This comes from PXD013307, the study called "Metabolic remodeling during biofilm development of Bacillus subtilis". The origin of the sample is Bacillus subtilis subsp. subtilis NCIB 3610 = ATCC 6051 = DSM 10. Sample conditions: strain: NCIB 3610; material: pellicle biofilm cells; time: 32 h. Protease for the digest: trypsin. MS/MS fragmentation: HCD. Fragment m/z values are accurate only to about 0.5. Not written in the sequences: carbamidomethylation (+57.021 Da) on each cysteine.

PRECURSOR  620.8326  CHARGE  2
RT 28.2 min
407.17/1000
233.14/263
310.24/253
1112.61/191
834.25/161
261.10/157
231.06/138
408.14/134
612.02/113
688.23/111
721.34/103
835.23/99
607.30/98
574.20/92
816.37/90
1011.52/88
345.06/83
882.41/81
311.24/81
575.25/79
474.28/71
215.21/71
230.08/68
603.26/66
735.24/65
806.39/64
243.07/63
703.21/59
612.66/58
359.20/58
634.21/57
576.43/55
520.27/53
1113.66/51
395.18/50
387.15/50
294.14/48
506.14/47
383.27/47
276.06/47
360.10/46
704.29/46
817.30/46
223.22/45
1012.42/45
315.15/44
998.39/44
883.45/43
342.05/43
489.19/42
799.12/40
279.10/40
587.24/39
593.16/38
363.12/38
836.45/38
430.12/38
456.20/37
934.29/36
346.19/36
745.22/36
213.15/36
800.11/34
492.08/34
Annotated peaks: 310.24 = y2 +YK, 407.17 = y3 +P, 520.27 = y4 +I, 607.30 = y5 +S, 882.41 = y7 +FQ, 1011.52 = y8 +E, 1112.61 = y9 +T, 230.08 = b2 +KT, 359.20 = b3 +E, 634.21 = b5 +FQ, 721.34 = b6 +S, 834.25 = b7 +I, 213.15 = b2-17, 342.05 = b3-17, 489.19 = b4-17, 703.21 = b6-18, 816.37 = b7-18, 806.39 = a7, 612.02 = parent-18^2, 408.14 = y3 M+1, 835.23 = b7 M+1, 883.45 = y7 M+1, 1012.42 = y8 M+1, 1113.66 = y9 M+1
Rank 1: KTEFQSIPYK - firm
Monoisotopic mass: 1239.6499 Da | Precursor mass error: +0.6 ppm | Matched intensity: 55% | Backbone bonds with an ion: 7 of 9 | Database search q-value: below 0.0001 | Protein match: Uncharacterized protein YjqA (yjqA, O34593) | Position in protein: 63-72 | Residues the ladder does not order: F4-Q5, Y9-K10